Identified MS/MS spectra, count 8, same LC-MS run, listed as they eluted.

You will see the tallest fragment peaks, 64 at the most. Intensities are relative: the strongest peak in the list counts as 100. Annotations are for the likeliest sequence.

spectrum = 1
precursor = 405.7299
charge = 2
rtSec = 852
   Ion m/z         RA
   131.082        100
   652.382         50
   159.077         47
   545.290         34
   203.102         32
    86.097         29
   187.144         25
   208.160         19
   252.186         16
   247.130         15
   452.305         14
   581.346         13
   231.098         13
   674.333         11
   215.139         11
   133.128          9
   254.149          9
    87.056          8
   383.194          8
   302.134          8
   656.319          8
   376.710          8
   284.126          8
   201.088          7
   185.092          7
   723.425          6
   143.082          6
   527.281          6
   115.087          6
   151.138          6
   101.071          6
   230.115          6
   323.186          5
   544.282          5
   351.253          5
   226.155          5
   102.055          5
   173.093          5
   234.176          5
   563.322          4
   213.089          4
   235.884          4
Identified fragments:
- 151.138: y(1) +K[Label:2H(4)]
- 252.186: y(2) +T
- 351.253: y(3) +V
- 452.305: y(4) +T
- 581.346: y(5) +E
- 652.382: y(6) +A
- 723.425: y(7) +A
- 159.077: b(2) +SA
- 230.115: b(3) +A
- 133.128: y(1)-H2O
- 234.176: y(2)-H2O
- 131.082: a(2)
- 115.087: internal-AA-CO
- 143.082: internal-AA
- 173.093: internal-AE-CO
- 201.088: internal-AE
- 203.102: internal-ET-CO
- 213.089: internal-ET-H2O
- 231.098: internal-ET
- 284.126: internal-AET-H2O
- 302.134: internal-AET
- 102.055: Imm-E
Peptide matches:
1. SAAETVTK[Label:2H(4)] 0.99
Matched intensity: 62%

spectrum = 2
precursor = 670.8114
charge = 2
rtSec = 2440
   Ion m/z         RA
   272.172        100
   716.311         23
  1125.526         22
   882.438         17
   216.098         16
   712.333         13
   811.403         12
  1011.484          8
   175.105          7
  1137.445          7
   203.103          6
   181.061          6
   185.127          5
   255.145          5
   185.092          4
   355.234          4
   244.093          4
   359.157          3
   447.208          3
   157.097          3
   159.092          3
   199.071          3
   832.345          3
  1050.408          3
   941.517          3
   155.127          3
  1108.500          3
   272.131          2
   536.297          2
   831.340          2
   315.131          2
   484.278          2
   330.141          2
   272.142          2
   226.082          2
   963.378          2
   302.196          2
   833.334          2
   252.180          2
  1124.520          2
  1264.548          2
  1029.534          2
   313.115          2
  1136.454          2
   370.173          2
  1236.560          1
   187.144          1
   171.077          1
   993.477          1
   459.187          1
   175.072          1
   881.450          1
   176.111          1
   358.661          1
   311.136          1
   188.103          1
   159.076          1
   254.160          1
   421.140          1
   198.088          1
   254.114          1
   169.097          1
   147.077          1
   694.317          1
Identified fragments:
- 185.127: y(1) +R[+10.0083]
- 355.234: y(3) +GL
- 484.278: y(4) +E
- 712.333: y(5) +C[+125.0477]
- 811.403: y(6) +V
- 882.438: y(7) +A
- 1011.484: y(8) +E
- 1125.526: y(9) +N
- 216.098: b(2) +SQ
- 330.141: b(3) +N
- 459.187: b(4) +E
- 694.317: y(5)-H2O
- 993.477: y(8)-H2O
- 1108.500: y(9)-NH3
- 1236.560: y(10)-NH3
- 198.088: b(2)-H2O
- 199.071: b(2)-NH3
- 313.115: b(3)-NH3
- 188.103: a(2)
- 315.131: internal-NEA
Peptide matches:
1. SQNEAVC[+125.0477]EGLR[+10.0083] 0.90

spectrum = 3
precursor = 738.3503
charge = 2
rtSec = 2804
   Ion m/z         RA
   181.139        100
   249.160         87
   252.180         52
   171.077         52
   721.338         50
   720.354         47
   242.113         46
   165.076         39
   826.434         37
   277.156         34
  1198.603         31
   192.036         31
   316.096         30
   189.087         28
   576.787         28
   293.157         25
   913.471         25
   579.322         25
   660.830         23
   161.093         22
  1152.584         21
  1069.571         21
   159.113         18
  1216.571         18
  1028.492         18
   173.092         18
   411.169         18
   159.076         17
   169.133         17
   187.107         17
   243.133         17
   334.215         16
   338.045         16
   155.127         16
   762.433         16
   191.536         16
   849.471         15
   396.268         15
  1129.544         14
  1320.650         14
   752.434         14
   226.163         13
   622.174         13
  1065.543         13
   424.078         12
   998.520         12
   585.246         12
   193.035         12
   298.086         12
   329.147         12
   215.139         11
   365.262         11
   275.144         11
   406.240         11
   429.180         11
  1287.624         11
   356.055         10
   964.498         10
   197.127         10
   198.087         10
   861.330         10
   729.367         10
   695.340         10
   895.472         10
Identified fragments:
- 155.127: y(1) +K[Label:13C(6)15N(2)]
- 226.163: y(2) +A
- 396.268: y(4) +GL
- 826.434: y(7) +PWM[Oxidation]
- 913.471: y(8) +S
- 1028.492: y(9) +D
- 1129.544: y(10) +T
- 1216.571: y(11) +S
- 1287.624: y(12) +A
- 189.087: b(2) +TS
- 762.433: y(7)-CH4SO
- 849.471: y(8)-CH4SO
- 964.498: y(9)-CH4SO
- 1065.543: y(10)-CH4SO
- 171.077: b(2)-H2O
- 242.113: b(3)-H2O
- 329.147: b(4)-H2O
- 161.093: a(2)
Peptide matches:
1. TSASTDSPWM[Oxidation]GLAK[Label:13C(6)15N(2)] 0.99
Matched intensity: 27%

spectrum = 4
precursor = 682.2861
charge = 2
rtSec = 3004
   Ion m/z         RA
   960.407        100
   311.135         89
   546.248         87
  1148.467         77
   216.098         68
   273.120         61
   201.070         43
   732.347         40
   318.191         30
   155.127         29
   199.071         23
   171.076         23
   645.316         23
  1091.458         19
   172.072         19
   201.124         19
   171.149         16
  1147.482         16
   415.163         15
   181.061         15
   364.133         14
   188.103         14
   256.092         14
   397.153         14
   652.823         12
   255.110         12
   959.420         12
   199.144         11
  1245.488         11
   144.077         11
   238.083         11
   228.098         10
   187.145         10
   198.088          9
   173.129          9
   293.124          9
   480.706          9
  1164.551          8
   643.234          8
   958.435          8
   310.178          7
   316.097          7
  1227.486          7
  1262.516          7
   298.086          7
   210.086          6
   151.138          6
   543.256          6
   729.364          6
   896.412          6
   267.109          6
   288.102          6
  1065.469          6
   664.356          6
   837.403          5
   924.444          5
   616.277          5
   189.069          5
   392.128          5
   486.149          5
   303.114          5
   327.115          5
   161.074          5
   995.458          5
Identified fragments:
- 155.127: y(1) +K[+8.0142]
- 318.191: y(2) +Y
- 546.248: y(3) +C[+125.0477]
- 645.316: y(4) +V
- 732.347: y(5) +S
- 960.407: y(6) +C[+125.0477]
- 480.706: y(6)^2
- 1148.467: y(8) +GM
- 1262.516: y(9) +N
- 216.098: b(2) +TN
- 273.120: b(3) +G
- 1245.488: y(9)-NH3
- 198.088: b(2)-H2O
- 199.071: b(2)-NH3
- 255.110: b(3)-H2O
- 256.092: b(3)-NH3
- 188.103: a(2)
- 144.077: internal-NG-CO
- 161.074: internal-GM-CO
- 172.072: internal-NG
- 189.069: internal-GM
- 288.102: internal-C[+125.0477]S-CO
- 298.086: internal-C[+125.0477]S-H2O
- 303.114: internal-NGM
- 316.097: internal-C[+125.0477]S
- 364.133: internal-C[+125.0477]Y-CO
- 392.128: internal-C[+125.0477]Y
- 397.153: internal-C[+125.0477]SV-H2O
- 415.163: internal-C[+125.0477]SV
Peptide matches:
1. TNGMC[+125.0477]SVC[+125.0477]YK[+8.0142] 0.90

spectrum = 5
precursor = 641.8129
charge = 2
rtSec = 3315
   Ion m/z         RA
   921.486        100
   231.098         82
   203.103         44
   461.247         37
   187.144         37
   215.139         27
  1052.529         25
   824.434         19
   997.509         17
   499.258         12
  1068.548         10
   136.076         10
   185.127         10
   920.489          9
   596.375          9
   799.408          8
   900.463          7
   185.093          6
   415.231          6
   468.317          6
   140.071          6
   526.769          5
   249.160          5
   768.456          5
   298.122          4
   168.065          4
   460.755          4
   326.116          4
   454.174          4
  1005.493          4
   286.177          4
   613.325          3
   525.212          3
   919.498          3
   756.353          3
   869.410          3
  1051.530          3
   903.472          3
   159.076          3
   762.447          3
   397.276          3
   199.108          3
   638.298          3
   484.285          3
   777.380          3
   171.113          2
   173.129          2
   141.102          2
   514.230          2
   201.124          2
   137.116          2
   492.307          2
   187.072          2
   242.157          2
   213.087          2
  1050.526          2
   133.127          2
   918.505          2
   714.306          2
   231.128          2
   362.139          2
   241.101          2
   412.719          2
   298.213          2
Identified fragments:
- 185.127: y(1) +R[+10.0083]
- 397.276: y(3) +LV
- 468.317: y(4) +A
- 596.375: y(5) +Q
- 824.434: y(6) +C[+125.0477]
- 412.719: y(6)^2
- 921.486: y(7) +P
- 461.247: y(7)^2
- 1052.529: y(8) +M
- 526.769: y(8)^2
- 231.098: b(2) +TE
- 362.139: b(3) +M
- 213.087: b(2)-H2O
- 203.103: a(2)
- 298.122: internal-PC[+125.0477]-CO
- 326.116: internal-PC[+125.0477]
- 454.174: internal-PC[+125.0477]Q
- 525.212: internal-PC[+125.0477]QA
- 638.298: internal-PC[+125.0477]QAL
Peptide matches:
1. TEMPC[+125.0477]QALVR[+10.0083] 0.90

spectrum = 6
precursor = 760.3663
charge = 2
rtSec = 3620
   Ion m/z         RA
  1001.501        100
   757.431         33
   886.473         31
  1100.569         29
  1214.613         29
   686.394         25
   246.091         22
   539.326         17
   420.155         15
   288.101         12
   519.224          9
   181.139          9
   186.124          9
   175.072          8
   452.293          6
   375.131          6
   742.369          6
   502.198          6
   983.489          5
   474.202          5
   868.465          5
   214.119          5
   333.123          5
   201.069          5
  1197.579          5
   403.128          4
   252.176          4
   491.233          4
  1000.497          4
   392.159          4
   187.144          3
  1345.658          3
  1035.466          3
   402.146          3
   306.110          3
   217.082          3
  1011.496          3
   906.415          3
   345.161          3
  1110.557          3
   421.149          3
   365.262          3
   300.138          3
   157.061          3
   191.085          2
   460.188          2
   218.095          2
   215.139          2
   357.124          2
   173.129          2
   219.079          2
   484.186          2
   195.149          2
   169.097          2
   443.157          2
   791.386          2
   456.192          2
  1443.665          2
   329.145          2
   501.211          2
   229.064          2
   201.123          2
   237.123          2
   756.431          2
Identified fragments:
- 181.139: y(1) +R[Label:13C(6)]
- 252.176: y(2) +A
- 365.262: y(3) +L
- 452.293: y(4) +S
- 539.326: y(5) +S
- 686.394: y(6) +F
- 757.431: y(7) +A
- 886.473: y(8) +E
- 1001.501: y(9) +D
- 1100.569: y(10) +V
- 1214.613: y(11) +N
- 1345.658: y(12) +M
- 175.072: b(2) +SS
- 306.110: b(3) +M
- 420.155: b(4) +N
- 519.224: b(5) +V
- 868.465: y(8)-H2O
- 983.489: y(9)-H2O
- 1197.579: y(11)-NH3
- 157.061: b(2)-H2O
- 288.101: b(3)-H2O
- 402.146: b(4)-H2O
- 403.128: b(4)-NH3
- 501.211: b(5)-H2O
- 502.198: b(5)-NH3
- 392.159: a(4)
- 491.233: a(5)
- 173.129: internal-SL-CO
- 186.124: internal-NV-CO
- 191.085: internal-SM-CO
- 201.069: internal-SM-H2O
- 201.123: internal-SL
- 214.119: internal-NV
- 218.095: internal-MN-CO
- 219.079: internal-SM
- 246.091: internal-MN
- 329.145: internal-NVD
- 333.123: internal-SMN
- 345.161: internal-MNV
- 460.188: internal-MNVD
Peptide matches:
1. SSMNVDEAFSSLAR[Label:13C(6)] 0.99
Matched intensity: 86%

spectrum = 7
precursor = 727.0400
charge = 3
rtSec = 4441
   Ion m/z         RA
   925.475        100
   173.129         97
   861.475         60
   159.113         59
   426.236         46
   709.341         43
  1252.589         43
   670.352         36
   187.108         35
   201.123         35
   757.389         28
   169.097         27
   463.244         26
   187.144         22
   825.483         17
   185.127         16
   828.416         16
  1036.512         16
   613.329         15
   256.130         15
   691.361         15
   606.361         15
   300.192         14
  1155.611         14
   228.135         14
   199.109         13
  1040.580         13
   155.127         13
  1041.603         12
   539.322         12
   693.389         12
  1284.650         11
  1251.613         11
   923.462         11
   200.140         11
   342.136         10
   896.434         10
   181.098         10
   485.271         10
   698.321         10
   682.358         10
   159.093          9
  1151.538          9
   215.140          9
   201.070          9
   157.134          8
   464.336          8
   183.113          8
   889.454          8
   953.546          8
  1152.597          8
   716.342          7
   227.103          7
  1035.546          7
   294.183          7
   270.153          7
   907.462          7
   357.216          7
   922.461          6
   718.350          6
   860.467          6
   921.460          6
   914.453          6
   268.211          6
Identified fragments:
- 426.236: y(3) +M[+15.9949]QK[+4.0251]
- 670.352: y(5) +PF
- 757.389: y(6) +S
- 828.416: y(7) +A
- 925.475: y(8) +P
- 463.244: y(8)^2
- 1152.597: y(10) +NI
- 187.108: b(2) +SV
- 300.192: b(3) +L
- 716.342: b(6) +C[+125.0477]ST
- 693.389: y(6)-CH4SO
- 861.475: y(8)-CH4SO
- 907.462: y(8)-H2O
- 169.097: b(2)-H2O
- 698.321: b(6)-H2O
- 896.434: b(8)-H2O
- 159.113: a(2)
- 256.130: internal-PAS
- 539.322: internal-PTINI
Peptide matches:
1. SVLC[+125.0477]STPTINIPASPFM[+15.9949]QK[+4.0251] 0.90

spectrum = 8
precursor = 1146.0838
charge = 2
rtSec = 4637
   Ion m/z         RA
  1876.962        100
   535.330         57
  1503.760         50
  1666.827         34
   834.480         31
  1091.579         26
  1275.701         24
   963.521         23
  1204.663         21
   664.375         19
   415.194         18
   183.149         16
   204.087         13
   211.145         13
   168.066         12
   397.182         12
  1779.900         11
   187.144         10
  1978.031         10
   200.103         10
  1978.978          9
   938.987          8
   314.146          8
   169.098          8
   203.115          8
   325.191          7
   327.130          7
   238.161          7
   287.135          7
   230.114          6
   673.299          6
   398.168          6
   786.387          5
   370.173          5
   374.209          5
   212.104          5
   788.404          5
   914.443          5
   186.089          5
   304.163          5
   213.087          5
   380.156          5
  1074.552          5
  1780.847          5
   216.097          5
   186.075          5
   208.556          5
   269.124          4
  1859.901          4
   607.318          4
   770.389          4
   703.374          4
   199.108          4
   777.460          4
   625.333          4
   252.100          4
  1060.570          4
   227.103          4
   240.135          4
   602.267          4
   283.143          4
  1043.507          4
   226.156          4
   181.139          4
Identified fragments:
- 181.139: y(1) +R[+6.0201]
- 238.161: y(2) +G
- 325.191: y(3) +S
- 535.330: y(5) +PL
- 664.375: y(6) +E
- 777.460: y(7) +I
- 834.480: y(8) +G
- 963.521: y(9) +E
- 1091.579: y(10) +Q
- 1204.663: y(11) +L
- 1275.701: y(12) +A
- 1503.760: y(13) +C[+125.0477]
- 1666.827: y(14) +Y
- 1779.900: y(15) +L
- 1876.962: y(16) +P
- 938.987: y(16)^2
- 186.089: b(3) +GGA
- 314.146: b(4) +Q
- 415.194: b(5) +T
- 625.333: b(7) +PL
- 788.404: b(8) +Y
- 1074.552: y(10)-NH3
- 397.182: b(5)-H2O
- 398.168: b(5)-NH3
- 607.318: b(7)-H2O
- 770.389: b(8)-H2O
- 183.149: internal-PL-CO
- 199.108: internal-TP
- 200.103: internal-AQ
- 211.145: internal-PL
- 212.104: internal-QT-H2O
- 227.103: internal-EP
- 230.114: internal-QT
- 374.209: internal-PLY
- 602.267: internal-PLYC[+125.0477]
- 673.299: internal-PLYC[+125.0477]A
- 786.387: internal-PLYC[+125.0477]AL
Peptide matches:
1. GGAQTPLYC[+125.0477]ALQEGIEPLSGR[+6.0201] 0.90

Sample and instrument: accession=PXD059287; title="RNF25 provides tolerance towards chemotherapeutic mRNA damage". Sample source (organism): Homo sapiens. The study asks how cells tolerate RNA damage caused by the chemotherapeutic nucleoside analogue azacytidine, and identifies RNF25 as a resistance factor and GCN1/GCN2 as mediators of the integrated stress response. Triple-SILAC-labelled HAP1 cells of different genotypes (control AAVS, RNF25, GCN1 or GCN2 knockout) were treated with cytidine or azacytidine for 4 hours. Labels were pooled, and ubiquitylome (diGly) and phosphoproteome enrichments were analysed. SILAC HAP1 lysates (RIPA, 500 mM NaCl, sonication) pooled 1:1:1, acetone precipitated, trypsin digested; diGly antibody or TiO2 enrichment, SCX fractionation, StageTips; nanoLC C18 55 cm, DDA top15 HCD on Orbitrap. Experimental condition: strain: HAP1; material: cells; dose: 5 µM; time: 4 hours; extract: diGly (ubiquitin remnant) peptide enrichment. Cleaved with trypsin. Acquired on Q Exactive Plus with HCD.